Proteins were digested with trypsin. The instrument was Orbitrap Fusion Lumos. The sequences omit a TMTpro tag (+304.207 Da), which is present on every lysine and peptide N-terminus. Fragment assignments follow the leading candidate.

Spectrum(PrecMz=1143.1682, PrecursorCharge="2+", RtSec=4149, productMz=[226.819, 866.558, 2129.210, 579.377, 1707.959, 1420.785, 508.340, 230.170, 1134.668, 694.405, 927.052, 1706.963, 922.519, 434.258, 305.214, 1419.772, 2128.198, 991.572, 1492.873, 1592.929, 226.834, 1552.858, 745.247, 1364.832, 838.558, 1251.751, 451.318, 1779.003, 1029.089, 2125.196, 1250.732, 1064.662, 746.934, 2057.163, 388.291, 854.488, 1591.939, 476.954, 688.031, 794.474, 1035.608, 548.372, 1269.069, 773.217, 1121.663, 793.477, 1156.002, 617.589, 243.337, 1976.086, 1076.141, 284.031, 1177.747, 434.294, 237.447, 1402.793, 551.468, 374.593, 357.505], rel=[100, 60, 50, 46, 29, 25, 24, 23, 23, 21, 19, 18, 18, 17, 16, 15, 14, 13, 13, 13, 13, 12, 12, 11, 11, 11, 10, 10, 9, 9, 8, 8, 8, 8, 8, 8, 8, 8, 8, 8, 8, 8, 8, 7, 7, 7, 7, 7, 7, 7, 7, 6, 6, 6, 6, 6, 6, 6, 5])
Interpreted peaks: y1 (451.318), y2 (508.340), y3 (579.377), y4 (694.405), y5 (793.477), y6 (922.519), y7 (1035.608), y10 (1419.772), b1 (434.258), b2 (866.558), b4 (1064.662), b5 (1250.732), b7 (1492.873), b7^2+ (746.934), b8 (1591.939), b9 (1706.963), y1-17 (434.294), a2 (838.558), precursor-17^2+ (1134.668), intact tag (305.214), y10 M+1 (1420.785), b8 M+1 (1592.929), b9 M+1 (1707.959)
Suggested sequence: EKPTWLEVDAGK
Match confidence: 99%
Other candidates: none in contention
Mods: only the fixed ones; Chemical formula: C86[13C]21H172N18[15N]6O29; Calculated monoisotopic mass: 2284.3249 Da; Precursor mass error: -1.3 ppm; Matched intensity: 47%; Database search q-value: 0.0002; Observed mass: 2284.322 Da; Stretches of unproven order: P3-T4